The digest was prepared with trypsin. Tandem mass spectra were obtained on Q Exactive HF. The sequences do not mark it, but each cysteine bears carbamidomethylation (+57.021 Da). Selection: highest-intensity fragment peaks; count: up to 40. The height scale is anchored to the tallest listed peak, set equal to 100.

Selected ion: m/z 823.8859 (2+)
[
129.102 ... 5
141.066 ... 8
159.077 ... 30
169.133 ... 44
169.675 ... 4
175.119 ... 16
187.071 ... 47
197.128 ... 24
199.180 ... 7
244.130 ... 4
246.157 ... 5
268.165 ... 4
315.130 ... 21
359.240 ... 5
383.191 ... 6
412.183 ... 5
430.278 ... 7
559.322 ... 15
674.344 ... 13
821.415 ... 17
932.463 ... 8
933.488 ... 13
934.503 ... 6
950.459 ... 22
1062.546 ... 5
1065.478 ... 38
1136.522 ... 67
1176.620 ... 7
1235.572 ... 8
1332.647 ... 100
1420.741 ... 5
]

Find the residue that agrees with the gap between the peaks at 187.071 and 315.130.
Gap of 128.059 observed, consistent with residue mass 128.059 for glutamine (Q).

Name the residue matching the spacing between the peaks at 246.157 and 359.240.
For a gap of 113.083, the match is leucine or isoleucine (L/I), with residue mass 113.084.

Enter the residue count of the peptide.
The peptide has 15 residues.

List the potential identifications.
GEQPVADEFDEALAR
Conf.: confident, 99%
Not ruled out: n/a

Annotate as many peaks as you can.
1332.647: y12 | 1136.522: y10 | 187.071: b2 | 169.133: PV-CO internal | 1065.478: y9 | 159.077: a2 | 197.128: PV internal | 950.459: y8 | 315.130: b3 | 821.415: y7 | 175.119: y1 | 559.322: y5 | 674.344: y6 | 430.278: y4 | 383.191: PVAD internal | 359.240: y3 | 246.157: y2 | 412.183: b4 | 268.165: PVA internal

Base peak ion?
The ion observed at m/z 1332.647 is y12. It represents the last 12 residues (PVADEFDEALAR), charge 1+.

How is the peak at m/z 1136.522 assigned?
The peak at m/z 1136.522 is y10: the last 10 residues (ADEFDEALAR), charge 1+.

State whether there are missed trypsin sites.
No missed sites.

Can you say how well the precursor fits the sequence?
theoretical_mz=823.8865; error=-0.7 ppm.